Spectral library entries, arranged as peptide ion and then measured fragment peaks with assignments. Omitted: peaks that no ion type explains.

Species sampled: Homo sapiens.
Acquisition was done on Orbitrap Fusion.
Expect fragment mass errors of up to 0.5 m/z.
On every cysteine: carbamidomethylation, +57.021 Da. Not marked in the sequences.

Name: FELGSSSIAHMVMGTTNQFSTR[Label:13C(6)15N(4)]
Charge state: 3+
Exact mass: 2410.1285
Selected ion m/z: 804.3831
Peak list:
185.09 (Intensität 18) [y1]
249.08 (Intensität 100) [a2]
277.11 (Intensität 81) [b2]
372.17 (Intensität 10) [b3-H2O]
373.22 (Intensität 12) [y3]
520.29 (Intensität 11) [y4]
760.41 (Intensität 16) [y13++]
762.39 (Intensität 15) [y6]
863.39 (Intensität 13) [y7]
964.49 (Intensität 13) [y8]
983.26 (Intensität 17) [y18++]
1002.59 (Intensität 12) [y19-H2O++]
1011.69 (Intensität 36) [y19++]
1021.46 (Intensität 49) [y9]
1022.40 (Intensität 24) [y9 iso1]
1067.84 (Intensität 21) [y20++]
1152.45 (Intensität 64) [y10]
1153.45 (Intensität 27) [y10 iso1]
1251.51 (Intensität 52) [y11]
1252.51 (Intensität 33) [y11 iso1]
1382.60 (Intensität 46) [y12]
1383.57 (Intensität 30) [y12 iso1]
1519.60 (Intensität 27) [y13]
1520.61 (Intensität 21) [y13 iso1]
1590.63 (Intensität 17) [y14]
1591.66 (Intensität 13) [y14 iso1]
$$$$
How sure: 0.99

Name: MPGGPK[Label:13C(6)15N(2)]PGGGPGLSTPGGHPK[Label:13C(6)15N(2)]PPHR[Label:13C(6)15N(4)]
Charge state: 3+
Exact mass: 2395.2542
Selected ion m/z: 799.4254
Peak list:
185.11 (Intensität 19) [y1]
498.33 (Intensität 11) [y4-H2O]
499.81 (Intensität 12) [b12++]
516.26 (Intensität 54) [y4]
549.28 (Intensität 34) [y10++]
556.24 (Intensität 12) [b13++]
576.30 (Intensität 18) [b6]
704.40 (Intensität 11) [y22+++]
731.47 (Intensität 11) [y6-H2O]
749.53 (Intensität 100) [y6]
750.46 (Intensität 31) [y6 iso1]
755.88 (Intensität 29) [b18++ or y24+++]
793.42 (Intensität 42) [precursor-H2O+++]
824.58 (Intensität 22) [b19++]
911.13 (Intensität 56) [y19++]
941.10 (Intensität 19) [b21++]
998.58 (Intensität 11) [b12]
1000.54 (Intensität 13) [y9]
1084.74 (Intensität 16) [y23++]
1097.62 (Intensität 68) [y10]
1098.59 (Intensität 26) [y10 iso1]
1198.58 (Intensität 11) [b14 or y11]
1299.63 (Intensität 15) [b15]
1300.64 (Intensität 14) [b15 iso1]
$$$$
How sure: 0.99